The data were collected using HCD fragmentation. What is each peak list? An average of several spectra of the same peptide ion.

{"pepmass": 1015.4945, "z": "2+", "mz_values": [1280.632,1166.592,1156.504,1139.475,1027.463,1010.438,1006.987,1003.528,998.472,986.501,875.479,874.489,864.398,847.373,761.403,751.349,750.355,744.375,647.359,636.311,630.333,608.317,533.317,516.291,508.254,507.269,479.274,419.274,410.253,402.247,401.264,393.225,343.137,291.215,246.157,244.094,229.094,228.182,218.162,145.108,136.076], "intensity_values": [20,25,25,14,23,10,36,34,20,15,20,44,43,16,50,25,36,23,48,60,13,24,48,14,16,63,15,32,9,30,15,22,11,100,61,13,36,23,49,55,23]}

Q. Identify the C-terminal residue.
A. Lysine (K)

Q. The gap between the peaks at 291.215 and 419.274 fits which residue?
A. Subtraction gives 128.059, which matches the residue mass of glutamine (Q) (128.059).

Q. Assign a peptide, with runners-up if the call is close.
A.
1. [iTRAQ4plex]-TFNENNYELNNNQK[iTRAQ4plex] (0.99)

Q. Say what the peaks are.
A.
| m/z | ion |
|---|---|
| 291.22 | y1 |
| 507.27 | b3 |
| 246.16 | b1 |
| 636.31 | b4 |
| 145.11 | cleaved tag |
| 761.40 | y5 |
| 218.16 | a1 |
| 533.32 | y3 |
| 647.36 | y4 |
| 874.49 | y6 |
| 864.40 | b6 |
| 1006.99 | parent-NH3^2 |
| 229.09 | internal NN |
| 750.36 | b5 |
| 1003.53 | y7 |
| 419.27 | y2 |
| 402.25 | y2-NH3 |
| 1156.50 | b8 |
| 751.35 | b5 iso1 |
| 1166.59 | y8 |
| 608.32 | a4 |
| 136.08 | imm. Y |
| 744.38 | y5-NH3 |
| 1027.46 | b7 |
| 393.23 | b2 |
| 875.48 | y6 iso1 |
| 1280.63 | y9 |
| 847.37 | b6-NH3 |
| 479.27 | a3 |
| 401.26 | y2-H2O |
| 986.50 | y7-NH3 |
| 1139.48 | b8-NH3 |
| 516.29 | y3-NH3 |
| 630.33 | y4-NH3 |
| 244.09 | internal NE |
| 343.14 | internal NNN |
| 1010.44 | b7-NH3 |

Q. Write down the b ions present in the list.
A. b1, b2, b3, b4, b5, b6, b7 and b8.

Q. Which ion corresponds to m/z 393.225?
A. The signal at m/z 393.225 is annotated b2: the first 2 residues (TF), charge 1+.

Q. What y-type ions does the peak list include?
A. y1, y2, y3, y4, y5, y6, y7, y8 and y9.